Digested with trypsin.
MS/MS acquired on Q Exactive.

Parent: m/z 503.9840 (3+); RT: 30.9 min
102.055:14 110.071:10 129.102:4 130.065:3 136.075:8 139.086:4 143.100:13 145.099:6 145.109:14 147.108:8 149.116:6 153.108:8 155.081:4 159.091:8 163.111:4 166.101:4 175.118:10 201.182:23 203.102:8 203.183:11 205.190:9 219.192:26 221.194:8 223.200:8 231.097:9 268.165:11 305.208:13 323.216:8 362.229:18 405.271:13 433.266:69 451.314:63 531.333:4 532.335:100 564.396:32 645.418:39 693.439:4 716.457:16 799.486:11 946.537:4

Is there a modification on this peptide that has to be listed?
Reportable modification: yes; an iTRAQ 8-plex tag on the N-terminus and an iTRAQ 8-plex tag on K9.

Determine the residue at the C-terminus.
K (lysine).

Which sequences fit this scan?
[+304.2054]-GAVIATELK[+304.2054] [very strong, 99%]

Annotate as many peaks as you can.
[(451.314, "y1"), (564.396, "y2"), (693.439, "y3"), (362.229, "b1"), (433.266, "b2"), (532.335, "b3"), (645.418, "b4"), (716.457, "b5"), (946.537, "b7"), (799.486, "b6-H2O"), (405.271, "a2"), (203.102, "TE-CO internal"), (231.097, "TE internal"), (102.055, "E immonium"), (305.208, "whole tag")]

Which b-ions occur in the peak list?
b1, b2, b3, b4, b5 and b7.

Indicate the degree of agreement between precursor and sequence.
Error -5.7 ppm vs. calculated m/z 503.9869.